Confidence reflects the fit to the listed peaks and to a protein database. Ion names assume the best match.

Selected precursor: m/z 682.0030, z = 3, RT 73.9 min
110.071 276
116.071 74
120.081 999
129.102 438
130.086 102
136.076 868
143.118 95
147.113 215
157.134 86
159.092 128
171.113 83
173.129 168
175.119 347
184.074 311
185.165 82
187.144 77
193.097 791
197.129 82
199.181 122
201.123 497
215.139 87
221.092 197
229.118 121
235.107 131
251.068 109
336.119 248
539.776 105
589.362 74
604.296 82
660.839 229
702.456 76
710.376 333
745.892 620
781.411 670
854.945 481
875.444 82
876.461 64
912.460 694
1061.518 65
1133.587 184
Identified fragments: y1 175.12; y8 2+ 539.78; y9 2+ 604.30; y10 2+ 660.84; y11 2+ 710.38; y12 2+ 745.89; y13 2+ 781.41; y14 2+ 854.95; y15 2+ 912.46; b2 221.09; b3 336.12; y7-NH3 875.44; y8-NH3 1061.52; a2 193.10; internal AV-CO 143.12; internal AV 171.11; imm(F) 120.08; imm(Y) 136.08; imm(W) 159.09
Proposed sequence: GYDFAAVLEWFAERVDR
Confidence in the match: secure, 99%
Modifications: none
Calculated monoisotopic mass: 2042.9850 Da
Precursor mass error: +1.0 ppm
Backbone bonds with an ion: 9 of 16
Neutral mass: 2042.987 Da
Residues whose order the peaks leave open: G1-Y2, W10-D16

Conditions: Organisms in this study: Homo sapiens and Mus musculus. Recorded for this sample: strain: C57BL/6; material: cerebellum; genotype: Sacs knockout; extract: whole tissue lysate (8 M urea); method: Orbitrap Exploris 480. Peptides were produced with trypsin as the protease. Frag. method: HCD.